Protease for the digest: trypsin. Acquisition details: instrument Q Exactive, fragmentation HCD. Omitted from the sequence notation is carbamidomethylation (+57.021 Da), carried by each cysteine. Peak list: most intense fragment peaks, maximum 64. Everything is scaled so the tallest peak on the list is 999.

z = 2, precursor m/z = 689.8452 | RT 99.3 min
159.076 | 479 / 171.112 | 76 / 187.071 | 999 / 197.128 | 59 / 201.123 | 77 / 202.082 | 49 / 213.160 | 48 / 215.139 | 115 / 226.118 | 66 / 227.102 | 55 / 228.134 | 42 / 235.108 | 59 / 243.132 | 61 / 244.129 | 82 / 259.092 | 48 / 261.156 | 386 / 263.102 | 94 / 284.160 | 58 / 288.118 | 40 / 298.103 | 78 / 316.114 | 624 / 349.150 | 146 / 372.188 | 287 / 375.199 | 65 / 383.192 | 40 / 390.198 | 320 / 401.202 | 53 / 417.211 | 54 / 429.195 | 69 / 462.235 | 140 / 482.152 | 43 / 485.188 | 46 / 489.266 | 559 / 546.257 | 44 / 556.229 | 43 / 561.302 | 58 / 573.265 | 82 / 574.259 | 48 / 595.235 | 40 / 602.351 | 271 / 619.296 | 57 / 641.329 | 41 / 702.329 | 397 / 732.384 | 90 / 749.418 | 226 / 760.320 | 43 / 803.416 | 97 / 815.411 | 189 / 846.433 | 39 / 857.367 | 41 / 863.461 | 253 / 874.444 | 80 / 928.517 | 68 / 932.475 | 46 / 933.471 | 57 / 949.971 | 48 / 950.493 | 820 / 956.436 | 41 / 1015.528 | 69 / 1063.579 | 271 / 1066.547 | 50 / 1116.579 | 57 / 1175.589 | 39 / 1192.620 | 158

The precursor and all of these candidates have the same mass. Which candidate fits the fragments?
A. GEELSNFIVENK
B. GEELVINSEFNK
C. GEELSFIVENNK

GEELSNFIVENK, option A.

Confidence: 0.99
Marked peaks:
m/z 159.076: a2
m/z 187.071: b2
m/z 201.123: int(LS)
m/z 202.082: int(SN)
m/z 213.160: int(IV)
m/z 215.139: int(EL-CO)
m/z 243.132: int(EL)
m/z 244.129: y2-NH3
m/z 259.092: int(EE)
m/z 261.156: y2
m/z 288.118: a3
m/z 298.103: b3-H2O
m/z 316.114: b3
m/z 349.150: int(SNF)
m/z 372.188: y3-H2O
m/z 390.198: y3
m/z 401.202: a4
m/z 429.195: b4
m/z 462.235: int(LSNF)
m/z 489.266: y4
m/z 602.351: y5
m/z 749.418: y6
m/z 760.320: b7-NH3
m/z 846.433: y7-NH3
m/z 863.461: y7
m/z 932.475: y8-H2O
m/z 933.471: y8-NH3
m/z 950.493: y8
m/z 1063.579: y9
m/z 1175.589: y10-NH3
m/z 1192.620: y10
Probably co-isolated: GLGAGAKPEVGEEAALEDIDK, 3+, precursor 690.35. Ions: b2 171.112, b3 228.134, y5 619.296, y7 803.416, b12 1066.547